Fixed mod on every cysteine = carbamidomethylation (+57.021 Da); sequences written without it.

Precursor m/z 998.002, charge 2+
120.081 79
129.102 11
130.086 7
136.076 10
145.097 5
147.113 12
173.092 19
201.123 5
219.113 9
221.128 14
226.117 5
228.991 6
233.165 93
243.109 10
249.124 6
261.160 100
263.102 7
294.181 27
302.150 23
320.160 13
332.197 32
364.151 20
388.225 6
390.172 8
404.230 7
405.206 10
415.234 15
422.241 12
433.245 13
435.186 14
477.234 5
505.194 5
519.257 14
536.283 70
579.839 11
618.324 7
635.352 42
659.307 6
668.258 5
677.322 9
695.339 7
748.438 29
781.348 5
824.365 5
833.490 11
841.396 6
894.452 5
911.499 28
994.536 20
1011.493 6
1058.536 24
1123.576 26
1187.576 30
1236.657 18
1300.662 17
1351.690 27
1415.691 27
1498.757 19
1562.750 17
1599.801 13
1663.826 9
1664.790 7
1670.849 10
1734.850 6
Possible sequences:
1) LFATFDLEM[Oxidation]YLVNQFK (very high)
Mods: oxidation on M9
Calculated mass: 1993.9859 Da
Explained intensity: 90%
Bond coverage: 14 of 15
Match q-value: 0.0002
Measured neutral mass: 1993.989 Da
Stretches of unproven order: L1-F2
Interpreted peaks:
m/z 261.160: b2
m/z 233.165: a2
m/z 120.081: imm F
m/z 536.283: y4
m/z 635.352: y5
m/z 332.197: b3
m/z 1187.576: y9
m/z 748.438: y6
m/z 911.499: y7
m/z 1415.691: y11
m/z 294.181: y2
m/z 1351.690: y11-64
m/z 1123.576: y9-64
m/z 1058.536: y8
m/z 302.150: int FAT-18
m/z 994.536: y8-64
m/z 364.151: int TFD
m/z 173.092: int AT
m/z 1498.757: y12-64
m/z 1236.657: y10-64
m/z 1562.750: y12
m/z 1300.662: y10
m/z 415.234: b4-18
m/z 435.186: int ATFD
m/z 519.257: y4-17
m/z 221.128: int TF-28
m/z 320.160: int FAT
m/z 433.245: b4
m/z 1599.801: y13-64
m/z 147.113: y1
m/z 422.241: y3
m/z 129.102: y1-18
m/z 243.109: int NQ
m/z 1670.849: y14-64
m/z 136.076: imm Y
m/z 219.113: int FA
m/z 390.172: int LEM[Oxidation]
m/z 404.230: y3-18
m/z 618.324: y5-17
m/z 695.339: b6
m/z 130.086: y1-17
m/z 263.102: int FD
m/z 1734.850: y14
m/z 249.124: int TF
m/z 145.097: int AT-28
m/z 477.234: int TFDL
m/z 505.194: int DLEM[Oxidation]

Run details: Conditions of this sample: organism: Metallosphaera javensis and Candidatus Micrarchaeota ARM-1; material: whole cells; treatment: co-culture with symbiont ARM-1. Digestion was done with trypsin. Which instrument and fragmentation? Orbitrap Exploris 480 and HCD.